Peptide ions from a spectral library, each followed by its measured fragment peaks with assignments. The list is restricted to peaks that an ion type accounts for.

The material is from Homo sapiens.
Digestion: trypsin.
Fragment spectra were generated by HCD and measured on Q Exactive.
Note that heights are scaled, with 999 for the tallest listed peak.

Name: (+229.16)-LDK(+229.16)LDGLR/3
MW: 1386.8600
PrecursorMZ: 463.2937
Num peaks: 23
112.087 106 imm(R-NH3)
143.118 82 GL-CO internal
157.108 35 y1-H2O
158.092 210 y1-NH3
171.112 44 GL internal
175.119 735 y1
230.169 543 tag ion
271.176 58 y2-NH3
288.203 39 y2
315.258 84 a1
328.197 59 y3-NH3
343.253 160 b1
345.224 999 y3
408.272 155 b3^2+
458.278 180 b2
460.250 48 y4
465.799 190 y6^2+
522.328 625 b5^2+
523.311 59 y7^2+
550.838 419 b6^2+
573.336 38 y5
586.375 94 DK(+229.16)L internal
701.402 50 DK(+229.16)LD internal
Confidence: 99%